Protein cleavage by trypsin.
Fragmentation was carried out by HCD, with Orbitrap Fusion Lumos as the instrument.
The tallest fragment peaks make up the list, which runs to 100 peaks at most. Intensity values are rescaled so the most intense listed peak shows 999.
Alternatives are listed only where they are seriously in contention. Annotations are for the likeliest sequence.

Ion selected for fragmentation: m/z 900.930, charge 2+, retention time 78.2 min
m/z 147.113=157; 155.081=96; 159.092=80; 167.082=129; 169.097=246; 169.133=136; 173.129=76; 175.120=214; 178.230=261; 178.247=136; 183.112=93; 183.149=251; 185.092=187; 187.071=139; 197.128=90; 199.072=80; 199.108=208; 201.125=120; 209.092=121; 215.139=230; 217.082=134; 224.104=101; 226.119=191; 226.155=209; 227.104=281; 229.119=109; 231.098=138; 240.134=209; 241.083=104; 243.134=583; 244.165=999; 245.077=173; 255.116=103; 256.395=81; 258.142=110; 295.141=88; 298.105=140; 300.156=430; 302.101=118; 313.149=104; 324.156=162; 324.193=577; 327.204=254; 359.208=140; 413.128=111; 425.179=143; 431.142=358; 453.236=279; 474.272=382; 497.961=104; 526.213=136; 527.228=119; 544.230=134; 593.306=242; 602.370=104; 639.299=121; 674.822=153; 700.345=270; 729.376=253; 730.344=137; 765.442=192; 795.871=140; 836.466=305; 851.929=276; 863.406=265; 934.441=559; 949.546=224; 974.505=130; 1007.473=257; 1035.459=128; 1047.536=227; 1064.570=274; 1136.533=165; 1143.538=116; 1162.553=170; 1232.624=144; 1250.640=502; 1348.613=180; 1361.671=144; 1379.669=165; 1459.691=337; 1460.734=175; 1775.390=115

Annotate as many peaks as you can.
y1 +K (147.11) | y2 +P (244.17) | y3 +T[Phospho] (425.18) | y5 +KF (700.35) | y6 +Y (863.41) | y7 +A (934.44) | y8 +I (1047.54) | y9 +D (1162.55) | y11 +GE (1348.61) | y11^2 (674.82) | y13^2 +LE (795.87) | b3 +[Gln->pyro-Glu]-QVL (324.19) | b4 +E (453.24) | b6 +GE (639.30) | y2-18 (226.16) | y3-98 (327.20) | y4-98 (474.27) | y5-98 (602.37) | y6-98 (765.44) | y7-98 (836.47) | y8-98 (949.55) | y9-98 (1064.57) | y11-98 (1250.64) | y12-98 (1379.67) | b13-98 (1459.69) | a2 (183.11) | parent-98^2 (851.93) | internal-EG (187.07) | internal-DI-28 (201.13) | internal-LE-28 (215.14) | internal-ED-28 (217.08) | internal-DI (229.12) | internal-LE (243.13) | internal-ED (245.08) | internal-LEG (300.16) | internal-GED (302.10) | internal-EGED (431.14)

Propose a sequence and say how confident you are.
[Gln->pyro-Glu]-QVLEGEDIAYKFT[Phospho]PK
P(correct): 99%
Other candidates: none

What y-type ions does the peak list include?
y1, y2, y3, y5, y6, y7, y8, y9, y11 and y13.

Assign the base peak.
Peak m/z 244.165 -> y2: the last 2 residues (PK), charge 1+.

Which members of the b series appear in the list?
b3, b4 and b6.